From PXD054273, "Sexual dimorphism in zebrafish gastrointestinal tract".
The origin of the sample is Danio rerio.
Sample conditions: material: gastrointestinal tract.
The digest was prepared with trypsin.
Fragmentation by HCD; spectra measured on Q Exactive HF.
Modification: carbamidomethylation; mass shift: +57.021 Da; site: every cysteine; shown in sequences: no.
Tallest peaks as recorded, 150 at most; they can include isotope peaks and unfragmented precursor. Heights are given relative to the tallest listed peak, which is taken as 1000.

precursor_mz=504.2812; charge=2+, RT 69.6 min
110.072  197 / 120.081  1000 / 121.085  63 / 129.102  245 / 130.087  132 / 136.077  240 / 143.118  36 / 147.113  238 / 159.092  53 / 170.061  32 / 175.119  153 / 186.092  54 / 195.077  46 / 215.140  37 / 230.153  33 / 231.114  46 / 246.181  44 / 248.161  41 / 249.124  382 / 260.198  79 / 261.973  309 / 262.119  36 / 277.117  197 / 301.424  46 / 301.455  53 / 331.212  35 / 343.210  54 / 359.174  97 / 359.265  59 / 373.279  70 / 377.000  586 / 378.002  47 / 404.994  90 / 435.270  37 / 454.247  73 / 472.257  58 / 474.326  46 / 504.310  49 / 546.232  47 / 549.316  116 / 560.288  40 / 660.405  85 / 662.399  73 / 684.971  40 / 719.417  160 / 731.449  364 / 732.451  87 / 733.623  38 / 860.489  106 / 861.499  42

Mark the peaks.
* 147.11 = y1 +K
* 260.20 = y2 +I
* 373.28 = y3 +L
* 474.33 = y4 +T
* 660.41 = y5 +W
* 731.45 = y6 +A
* 860.49 = y7 +E
* 277.12 = b2 +FE
* 129.10 = y1-H2O
* 130.09 = y1-NH3
* 249.12 = a2
* 215.14 = int. TL
* 359.17 = int. AWT
* 472.26 = int. AWTL
* 120.08 = immonium F
* 159.09 = immonium W
* 121.09 = immonium F iso1
* 732.45 = y6 iso1
* 861.50 = y7 iso1

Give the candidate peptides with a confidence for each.
- FEAWTLIK [secure, 99%]

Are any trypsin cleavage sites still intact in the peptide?
No.

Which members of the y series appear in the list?
y1, y2, y3, y4, y5, y6 and y7.

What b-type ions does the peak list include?
b2.

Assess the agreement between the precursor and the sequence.
Error in ppm: -0.9 (calculated m/z 504.2817).